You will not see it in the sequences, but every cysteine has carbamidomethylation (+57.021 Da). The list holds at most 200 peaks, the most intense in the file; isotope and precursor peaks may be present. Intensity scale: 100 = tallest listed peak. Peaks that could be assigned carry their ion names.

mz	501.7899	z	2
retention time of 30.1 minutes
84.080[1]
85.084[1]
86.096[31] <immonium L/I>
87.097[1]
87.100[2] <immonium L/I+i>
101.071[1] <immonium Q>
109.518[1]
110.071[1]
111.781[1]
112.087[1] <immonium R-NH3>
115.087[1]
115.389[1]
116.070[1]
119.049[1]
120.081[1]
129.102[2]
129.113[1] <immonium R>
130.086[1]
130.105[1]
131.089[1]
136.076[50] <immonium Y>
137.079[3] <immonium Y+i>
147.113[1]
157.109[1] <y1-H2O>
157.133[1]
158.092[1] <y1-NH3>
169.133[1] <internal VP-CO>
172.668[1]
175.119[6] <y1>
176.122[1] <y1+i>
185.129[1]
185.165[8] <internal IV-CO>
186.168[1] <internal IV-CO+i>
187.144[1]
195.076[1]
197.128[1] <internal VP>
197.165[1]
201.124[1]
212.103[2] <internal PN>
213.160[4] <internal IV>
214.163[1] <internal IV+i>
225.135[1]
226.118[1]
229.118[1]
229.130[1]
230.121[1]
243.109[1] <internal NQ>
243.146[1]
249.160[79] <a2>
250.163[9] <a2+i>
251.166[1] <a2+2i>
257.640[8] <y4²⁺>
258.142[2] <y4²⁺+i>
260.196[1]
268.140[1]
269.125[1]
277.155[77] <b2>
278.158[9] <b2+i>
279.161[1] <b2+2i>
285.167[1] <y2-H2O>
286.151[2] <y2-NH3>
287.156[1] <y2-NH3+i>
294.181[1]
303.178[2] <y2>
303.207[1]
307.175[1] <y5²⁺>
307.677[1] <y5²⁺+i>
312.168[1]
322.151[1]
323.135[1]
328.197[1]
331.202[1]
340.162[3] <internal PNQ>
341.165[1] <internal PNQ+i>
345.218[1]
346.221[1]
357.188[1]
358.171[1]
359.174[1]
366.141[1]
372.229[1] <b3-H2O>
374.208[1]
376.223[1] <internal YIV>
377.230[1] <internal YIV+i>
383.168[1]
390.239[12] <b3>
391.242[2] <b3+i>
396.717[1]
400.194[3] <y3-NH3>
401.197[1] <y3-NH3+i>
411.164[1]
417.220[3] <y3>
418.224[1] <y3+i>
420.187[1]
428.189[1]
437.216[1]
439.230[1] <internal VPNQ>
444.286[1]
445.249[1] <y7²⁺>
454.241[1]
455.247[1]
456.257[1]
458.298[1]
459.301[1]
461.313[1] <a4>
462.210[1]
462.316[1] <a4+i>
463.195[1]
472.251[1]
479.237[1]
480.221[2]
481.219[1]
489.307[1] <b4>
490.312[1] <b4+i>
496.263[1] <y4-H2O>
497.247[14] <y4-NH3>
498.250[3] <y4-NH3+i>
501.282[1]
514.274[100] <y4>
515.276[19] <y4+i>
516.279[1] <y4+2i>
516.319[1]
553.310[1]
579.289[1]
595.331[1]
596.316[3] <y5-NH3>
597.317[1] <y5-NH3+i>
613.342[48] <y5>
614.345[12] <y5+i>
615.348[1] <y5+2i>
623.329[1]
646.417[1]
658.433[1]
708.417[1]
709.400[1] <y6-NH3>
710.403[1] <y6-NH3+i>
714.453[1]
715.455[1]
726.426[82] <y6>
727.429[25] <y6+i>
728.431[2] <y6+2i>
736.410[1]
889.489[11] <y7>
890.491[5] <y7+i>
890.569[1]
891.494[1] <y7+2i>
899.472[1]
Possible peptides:
  LYIVPNQR (99%)
PTMs: none
Chemical formula: C46H75N13O12
Calculated mass: 1001.5658 Da
Precursor mass error: -0.6 ppm
Intensity explained: 96%
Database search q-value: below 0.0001
Measured neutral mass: 1001.565 Da
Order not fixed by the main ion series: none

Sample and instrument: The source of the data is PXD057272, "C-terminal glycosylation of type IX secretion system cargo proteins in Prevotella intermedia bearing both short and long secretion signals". Source species: Prevotella intermedia ATCC 25611 = DSM 20706. Experimental condition: strain: ATCC 25611; medium: brain-heart infusion and tryptic soy broth with hemin, vitamin K and cysteine; time: 24 h growth. Protease: trypsin. The spectra were recorded on Orbitrap Fusion Lumos.